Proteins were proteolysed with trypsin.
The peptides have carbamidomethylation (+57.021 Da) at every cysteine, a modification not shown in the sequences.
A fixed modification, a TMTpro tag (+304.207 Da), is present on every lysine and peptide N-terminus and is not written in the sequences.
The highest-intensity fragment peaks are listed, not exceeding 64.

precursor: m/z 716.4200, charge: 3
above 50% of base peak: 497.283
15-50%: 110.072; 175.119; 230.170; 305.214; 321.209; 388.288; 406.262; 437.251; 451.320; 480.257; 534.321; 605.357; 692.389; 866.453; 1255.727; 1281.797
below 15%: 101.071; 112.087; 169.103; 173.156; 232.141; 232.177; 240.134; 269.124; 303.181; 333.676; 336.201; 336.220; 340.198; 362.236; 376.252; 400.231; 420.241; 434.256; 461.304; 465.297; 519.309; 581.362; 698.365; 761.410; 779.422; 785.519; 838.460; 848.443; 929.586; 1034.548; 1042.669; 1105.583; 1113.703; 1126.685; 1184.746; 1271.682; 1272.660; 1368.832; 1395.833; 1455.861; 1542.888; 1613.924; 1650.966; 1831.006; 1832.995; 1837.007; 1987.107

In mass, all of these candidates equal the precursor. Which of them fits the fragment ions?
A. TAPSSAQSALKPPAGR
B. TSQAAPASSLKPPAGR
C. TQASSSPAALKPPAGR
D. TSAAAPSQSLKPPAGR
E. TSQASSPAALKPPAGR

Result: C, TQASSSPAALKPPAGR. b and y ions matched: 13 for A, 13 for B, 24 for C, 11 for D and 20 for E.

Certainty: 0.99
Fragment annotation:
175.119 → y1
232.141 → y2
303.181 → y3
400.231 → y4
497.283 → y5
929.586 → y6
465.297 → y6++
1042.669 → y7
1113.703 → y8
1184.746 → y9
1281.797 → y10
1368.832 → y11
1455.861 → y12
1542.888 → y13
1613.924 → y14
406.262 → b1
534.321 → b2
605.357 → b3
692.389 → b4
779.422 → b5
866.453 → b6
1034.548 → b8
1105.583 → b9
1650.966 → b11
480.257 → y5-NH3
761.410 → b5-H2O
848.443 → b6-H2O
838.460 → a6
240.134 → internal-PAA
785.519 → internal-PAALK
101.071 → imm Q
112.087 → imm R-NH3
305.214 → cleaved tag